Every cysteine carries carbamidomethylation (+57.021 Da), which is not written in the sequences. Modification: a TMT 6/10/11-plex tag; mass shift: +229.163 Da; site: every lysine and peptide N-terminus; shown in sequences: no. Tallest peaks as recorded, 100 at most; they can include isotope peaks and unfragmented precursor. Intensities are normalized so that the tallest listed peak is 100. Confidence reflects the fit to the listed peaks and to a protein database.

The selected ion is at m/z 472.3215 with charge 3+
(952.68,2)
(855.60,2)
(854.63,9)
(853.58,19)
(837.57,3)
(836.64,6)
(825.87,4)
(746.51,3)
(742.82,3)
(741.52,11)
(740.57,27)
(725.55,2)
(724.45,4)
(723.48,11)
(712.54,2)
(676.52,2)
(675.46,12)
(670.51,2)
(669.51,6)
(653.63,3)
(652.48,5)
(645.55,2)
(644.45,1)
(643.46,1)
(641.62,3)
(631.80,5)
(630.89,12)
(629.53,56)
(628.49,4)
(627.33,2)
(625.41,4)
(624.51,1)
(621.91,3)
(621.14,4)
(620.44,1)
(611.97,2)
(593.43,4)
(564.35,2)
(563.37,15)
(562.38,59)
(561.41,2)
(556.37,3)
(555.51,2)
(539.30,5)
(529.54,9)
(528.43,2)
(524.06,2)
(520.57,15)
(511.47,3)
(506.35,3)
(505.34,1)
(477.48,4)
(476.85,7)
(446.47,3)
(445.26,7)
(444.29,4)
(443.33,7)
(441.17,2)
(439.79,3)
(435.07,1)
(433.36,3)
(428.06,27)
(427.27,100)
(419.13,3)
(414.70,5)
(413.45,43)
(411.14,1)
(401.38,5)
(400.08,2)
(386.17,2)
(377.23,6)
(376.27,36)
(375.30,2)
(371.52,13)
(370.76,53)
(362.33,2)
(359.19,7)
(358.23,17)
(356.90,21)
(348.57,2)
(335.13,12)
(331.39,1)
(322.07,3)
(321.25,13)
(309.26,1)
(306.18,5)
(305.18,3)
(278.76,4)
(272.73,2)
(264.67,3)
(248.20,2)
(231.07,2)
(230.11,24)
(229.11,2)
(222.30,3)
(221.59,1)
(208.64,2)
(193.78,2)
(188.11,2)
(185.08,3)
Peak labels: {"335.13": "b4²⁺", "358.23": "a1 or y1-H2O", "370.76": "b5²⁺", "376.27": "y1", "377.23": "y1 M+1", "386.17": "b1", "427.27": "b6²⁺", "443.33": "b2", "445.26": "y2-H2O", "476.85": "b7²⁺", "520.57": "b8²⁺", "539.30": "b3-NH3", "556.37": "b3", "562.38": "y3", "563.37": "y3 M+1", "669.51": "b4", "670.51": "b4 M+1", "675.46": "y4", "676.52": "y4 M+1", "723.48": "b5-NH3", "724.45": "b5-NH3 M+1", "740.57": "b5", "741.52": "b5 M+1", "746.51": "y5", "853.58": "b6", "854.63": "b6 M+1", "952.68": "b7"}
Candidate sequences:
- RGLLALVSK - 99%
Modifications: only the fixed ones
Molecular formula: C59[13C]8H121N15[15N]2O15
Calculated monoisotopic mass: 1413.9437 Da
Error: -0.7 ppm
Backbone bonds with an ion: 8 of 8
Order not shown by the fragments: none

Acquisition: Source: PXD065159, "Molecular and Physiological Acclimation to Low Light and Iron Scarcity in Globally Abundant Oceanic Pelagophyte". Taxon: Pelagomonas calceolata. Experimental condition: strain: CCMP1756; material: cells; medium: Aquil synthetic seawater; mixed conditions: iron replete, deplete and resupply at high and low light, day and night, plus pooled reference; fraction: 9. Cleavage enzyme: trypsin. How were the spectra acquired? On LTQ Orbitrap Velos, using CID. Fragment masses are of low resolution, good to about 0.5 m/z.